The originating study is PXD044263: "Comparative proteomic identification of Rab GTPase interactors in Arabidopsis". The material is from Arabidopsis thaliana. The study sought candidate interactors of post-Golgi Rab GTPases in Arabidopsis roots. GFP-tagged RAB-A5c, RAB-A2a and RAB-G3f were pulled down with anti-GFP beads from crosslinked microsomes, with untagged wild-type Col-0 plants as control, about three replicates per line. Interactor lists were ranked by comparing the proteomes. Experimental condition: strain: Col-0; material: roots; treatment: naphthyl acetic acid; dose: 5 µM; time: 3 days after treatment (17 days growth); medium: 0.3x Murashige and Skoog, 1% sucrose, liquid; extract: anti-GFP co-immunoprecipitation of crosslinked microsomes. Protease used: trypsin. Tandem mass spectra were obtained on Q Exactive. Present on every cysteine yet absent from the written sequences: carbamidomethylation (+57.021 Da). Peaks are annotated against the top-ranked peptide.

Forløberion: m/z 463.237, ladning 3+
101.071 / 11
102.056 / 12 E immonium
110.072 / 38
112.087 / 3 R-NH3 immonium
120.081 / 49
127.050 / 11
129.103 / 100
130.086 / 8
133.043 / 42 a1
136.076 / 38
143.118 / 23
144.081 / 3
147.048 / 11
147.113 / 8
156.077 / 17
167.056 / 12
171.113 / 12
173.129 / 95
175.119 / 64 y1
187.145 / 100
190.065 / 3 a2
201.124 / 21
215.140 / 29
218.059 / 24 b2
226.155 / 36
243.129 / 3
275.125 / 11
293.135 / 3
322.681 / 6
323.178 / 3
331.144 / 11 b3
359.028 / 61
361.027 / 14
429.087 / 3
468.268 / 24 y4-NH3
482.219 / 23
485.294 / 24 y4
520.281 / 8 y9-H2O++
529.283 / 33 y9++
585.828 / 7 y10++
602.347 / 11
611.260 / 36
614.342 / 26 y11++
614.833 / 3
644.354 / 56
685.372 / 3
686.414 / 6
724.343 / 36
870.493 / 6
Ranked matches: {"CGLEGICIPGRR": "probable"}
Mods: only the fixed ones; Molecular formula: C56H98N20O17S2; Monoisotopic mass: 1386.6860 Da; Observed mass: 1386.689 Da; Order taken from the database: E4-I8, P9-R11